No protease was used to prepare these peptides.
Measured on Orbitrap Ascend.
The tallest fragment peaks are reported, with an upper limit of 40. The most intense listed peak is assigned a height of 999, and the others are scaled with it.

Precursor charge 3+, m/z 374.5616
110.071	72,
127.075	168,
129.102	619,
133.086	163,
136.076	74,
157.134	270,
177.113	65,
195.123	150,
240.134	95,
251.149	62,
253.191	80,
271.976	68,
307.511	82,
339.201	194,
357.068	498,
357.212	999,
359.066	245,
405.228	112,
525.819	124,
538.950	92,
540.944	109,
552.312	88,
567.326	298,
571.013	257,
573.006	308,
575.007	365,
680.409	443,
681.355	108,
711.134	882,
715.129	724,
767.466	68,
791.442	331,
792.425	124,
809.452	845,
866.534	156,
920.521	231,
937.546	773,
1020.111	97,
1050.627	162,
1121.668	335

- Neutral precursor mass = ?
  Taking the proton mass 1.00728 off the m/z and then multiplying by 3 gives 1120.663 Da.

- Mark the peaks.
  {"809.452": "y6+", "937.546": "y7+", "129.102": "y1-H2O+", "680.409": "y5+", "1121.668": "parent+", "791.442": "y6-H2O+", "567.326": "y4+", "157.134": "a2+", "920.521": "y7-NH3+", "1050.627": "y8+", "792.425": "y6-NH3+", "525.819": "y8++", "405.228": "y6++", "136.076": "Imm-Y"}

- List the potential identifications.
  {"ALKELYRTK": "firm"}

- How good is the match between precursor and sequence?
  From the calculated m/z, 374.5608, an error of +2.2 ppm follows.

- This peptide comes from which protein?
  EH domain-containing protein 2 (EHD2, Q9NZN4), residues 24 to 32.

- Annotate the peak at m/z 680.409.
  The signal at m/z 680.409 corresponds to y5+, namely the last 5 residues (LYRTK), charge 1+.